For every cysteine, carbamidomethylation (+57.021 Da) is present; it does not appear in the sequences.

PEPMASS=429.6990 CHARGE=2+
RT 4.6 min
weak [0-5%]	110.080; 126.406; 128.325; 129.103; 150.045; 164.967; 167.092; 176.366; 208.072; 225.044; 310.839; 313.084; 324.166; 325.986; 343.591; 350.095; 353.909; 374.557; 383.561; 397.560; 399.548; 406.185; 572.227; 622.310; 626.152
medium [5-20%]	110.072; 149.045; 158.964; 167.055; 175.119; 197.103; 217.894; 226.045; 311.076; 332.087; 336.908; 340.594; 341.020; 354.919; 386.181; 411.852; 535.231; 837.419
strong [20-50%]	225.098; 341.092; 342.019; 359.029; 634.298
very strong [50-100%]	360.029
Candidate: SHVECAR
ID confidence: 0.99
Modifications: only the fixed ones
Error: +2.4 ppm
Taxon: Homo sapiens
Measured neutral mass: 857.383 Da
Marked peaks: 110.07 immonium H, 175.12 y1, 197.10 a2, 225.10 b2, 324.17 b3, 386.18 y6(2+), 406.19 y3, 535.23 y4, 634.30 y5

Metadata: The analysed material came from Homo sapiens. Digestion was done with trypsin. Mass spectrometer: Q Exactive. Fragmentation method: HCD.